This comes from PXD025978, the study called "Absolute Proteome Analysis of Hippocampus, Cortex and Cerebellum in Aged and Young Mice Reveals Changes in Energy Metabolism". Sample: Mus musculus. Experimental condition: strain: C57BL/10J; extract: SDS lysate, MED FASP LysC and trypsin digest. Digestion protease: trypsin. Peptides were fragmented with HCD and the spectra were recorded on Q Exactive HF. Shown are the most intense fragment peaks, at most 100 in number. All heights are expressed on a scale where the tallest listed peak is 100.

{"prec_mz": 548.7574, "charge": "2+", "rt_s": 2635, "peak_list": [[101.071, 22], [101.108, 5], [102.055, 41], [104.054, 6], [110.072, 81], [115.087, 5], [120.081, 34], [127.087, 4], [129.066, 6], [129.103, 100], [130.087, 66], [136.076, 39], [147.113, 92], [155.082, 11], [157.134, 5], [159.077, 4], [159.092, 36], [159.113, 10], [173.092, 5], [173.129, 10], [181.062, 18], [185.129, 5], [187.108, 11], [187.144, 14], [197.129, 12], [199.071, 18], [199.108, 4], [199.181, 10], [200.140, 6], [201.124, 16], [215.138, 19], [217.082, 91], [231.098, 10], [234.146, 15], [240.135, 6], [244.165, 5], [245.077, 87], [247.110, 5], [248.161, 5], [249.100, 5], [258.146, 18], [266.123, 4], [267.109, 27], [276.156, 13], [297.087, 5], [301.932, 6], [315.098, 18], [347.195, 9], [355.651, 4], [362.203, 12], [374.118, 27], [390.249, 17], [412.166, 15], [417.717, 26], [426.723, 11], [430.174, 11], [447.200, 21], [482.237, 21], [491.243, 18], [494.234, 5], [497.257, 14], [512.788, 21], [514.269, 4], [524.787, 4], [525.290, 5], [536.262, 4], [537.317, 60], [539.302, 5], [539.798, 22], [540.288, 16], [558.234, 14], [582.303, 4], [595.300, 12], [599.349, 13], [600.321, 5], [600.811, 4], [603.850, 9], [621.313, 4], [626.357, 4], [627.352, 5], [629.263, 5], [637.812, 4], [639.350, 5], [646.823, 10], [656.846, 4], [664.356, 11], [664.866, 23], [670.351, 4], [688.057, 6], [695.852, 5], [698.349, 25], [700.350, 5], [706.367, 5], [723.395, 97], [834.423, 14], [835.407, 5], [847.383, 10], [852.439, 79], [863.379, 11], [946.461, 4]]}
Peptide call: DEEWFRSK
ID confidence: secure
PTMs: none
Molecular formula: C49H69N13O16
Protein: Serrate RNA effector molecule homolog (Srrt, Q99MR6)
Measured neutral mass: 1095.500 Da
Order not shown by the fragments: none
Fragment ions: K immonium (101.108) | E immonium (102.055) | F immonium (120.081) | y1-H2O (129.103) | y1-NH3 (130.087) | y1 (147.113) | W immonium (159.092) | a2 (217.082) | y2 (234.146) | b2 (245.077) | y5 2+ (362.203) | b3 (374.118) | y3 (390.249) | y6-H2O 2+ (417.717) | y6 2+ (426.723) | y7-H2O 2+ (482.237) | y7 2+ (491.243) | y4 (537.317) | y5-NH3 (706.367) | y5 (723.395) | y6-H2O (834.423) | y6-NH3 (835.407) | y6 (852.439) | b6 (863.379)